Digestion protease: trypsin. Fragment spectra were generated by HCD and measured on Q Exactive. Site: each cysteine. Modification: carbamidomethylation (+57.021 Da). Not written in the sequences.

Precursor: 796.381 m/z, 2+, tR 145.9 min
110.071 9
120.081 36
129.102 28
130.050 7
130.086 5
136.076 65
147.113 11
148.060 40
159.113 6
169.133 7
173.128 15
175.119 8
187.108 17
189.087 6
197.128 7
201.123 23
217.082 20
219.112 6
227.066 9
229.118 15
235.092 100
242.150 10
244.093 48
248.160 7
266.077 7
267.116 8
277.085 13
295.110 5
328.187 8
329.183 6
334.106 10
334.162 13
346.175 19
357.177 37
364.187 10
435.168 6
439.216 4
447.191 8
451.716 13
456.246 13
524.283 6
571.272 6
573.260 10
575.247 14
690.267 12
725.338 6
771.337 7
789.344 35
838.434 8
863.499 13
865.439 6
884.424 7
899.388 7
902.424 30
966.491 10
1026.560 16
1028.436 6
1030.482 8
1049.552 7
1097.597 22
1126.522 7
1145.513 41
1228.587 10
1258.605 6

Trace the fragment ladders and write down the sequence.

The neutral mass calculated from the precursor m/z 796.381 and charge 2+ is 1590.747 Da.

With water plus a proton (19.018) as the starting point, the y ladder from the C-terminus reads:
y1 148.060: +129.042 = E
y2 235.092: +87.032 = S
y3 334.162: +99.070 = V
Gap from the last y ion to MH+: 1257.59 = a gap (residues unknown)

b ions: N-terminus first, starting mass one proton (1.007):
b2 277.085: +276.078 = maybe E + M(+15.99); order not shown
b3 334.106: +57.021 = G
b4 447.191: +113.085 = L/I
b5 575.247: +128.056 = Q
b7 789.344: +214.097 = maybe D + V; order not shown
b8 902.424: +113.080 = L/I
b9 1030.482: +128.058 = Q
b10 1145.513: +115.031 = D
b11 1258.605: +113.092 = L/I
Delta (MH+ - H2O - last b): 315.14 = maybe E + W; order not shown

Partial sequence: (276.078 Da)GLQ(214.097 Da)LQDLVSE. L = Leu or Ile.

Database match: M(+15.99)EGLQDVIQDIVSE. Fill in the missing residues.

276.078 = M(+15.99)E (calculated 276.078)
214.097 = DV (calculated 214.095)
The peptide's calculated mass is 1590.745 Da.

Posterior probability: 99%
Peak assignments: 148.060: y1 | 235.092: y2 | 334.162: y3 | 277.085: b2 | 334.106: b3 | 447.191: b4 | 575.247: b5 | 789.344: b7 | 902.424: b8 | 1030.482: b9 | 1145.513: b10 | 1258.605: b11 | 130.050: y1-18 | 217.082: y2-18 | 771.337: b7-18 | 838.434: b8-64 | 884.424: b8-18 | 966.491: b9-64 | 328.187: internal-DVI | 357.177: internal-LQD | 456.246: internal-LQDV